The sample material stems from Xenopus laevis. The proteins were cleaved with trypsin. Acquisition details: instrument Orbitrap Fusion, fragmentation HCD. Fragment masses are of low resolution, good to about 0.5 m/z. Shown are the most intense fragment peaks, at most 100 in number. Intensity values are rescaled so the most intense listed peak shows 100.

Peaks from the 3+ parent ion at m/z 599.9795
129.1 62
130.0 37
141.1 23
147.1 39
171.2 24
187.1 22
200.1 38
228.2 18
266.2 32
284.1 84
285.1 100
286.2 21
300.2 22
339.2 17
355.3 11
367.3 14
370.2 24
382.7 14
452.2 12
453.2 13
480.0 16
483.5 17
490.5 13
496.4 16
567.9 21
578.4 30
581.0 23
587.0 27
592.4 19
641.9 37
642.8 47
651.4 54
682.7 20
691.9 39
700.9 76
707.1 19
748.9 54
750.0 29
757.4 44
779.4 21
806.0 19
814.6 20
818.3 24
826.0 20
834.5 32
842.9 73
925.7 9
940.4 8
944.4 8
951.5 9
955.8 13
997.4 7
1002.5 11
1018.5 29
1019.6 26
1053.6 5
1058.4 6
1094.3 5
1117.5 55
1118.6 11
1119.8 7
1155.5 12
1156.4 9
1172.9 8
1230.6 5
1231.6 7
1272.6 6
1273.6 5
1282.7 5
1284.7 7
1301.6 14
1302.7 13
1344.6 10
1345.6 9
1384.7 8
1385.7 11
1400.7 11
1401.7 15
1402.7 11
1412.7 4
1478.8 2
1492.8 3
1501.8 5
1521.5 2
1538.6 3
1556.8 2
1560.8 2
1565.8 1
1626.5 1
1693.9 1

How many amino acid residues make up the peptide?
Residue count: 15.

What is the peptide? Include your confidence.
LGNLVENNERIFDHK
Probability: 99%

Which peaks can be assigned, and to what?
147.1 = y1, 284.1 = y2, 200.1 = y3^2+, 944.4 = y7, 1058.4 = y8, 587.0 = y9^2+, 1301.6 = y10, 651.4 = y10^2+, 1400.7 = y11, 700.9 = y11^2+, 757.4 = y12^2+, 814.6 = y13^2+, 842.9 = y14^2+, 171.2 = b2, 285.1 = b3, 129.1 = y1-H2O, 266.2 = y2-H2O, 1284.7 = y10-NH3, 483.5 = b9-H2O^2+, 370.2 = a4, 1302.7 = y10 13C

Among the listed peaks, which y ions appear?
y1, y2, y3, y7, y8, y9, y10, y11, y12, y13 and y14.

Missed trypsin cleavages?
1; cleavage was missed after R10.

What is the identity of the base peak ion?
Assignment for m/z 285.1: b3, i.e. the first 3 residues (LGN), charge 1+.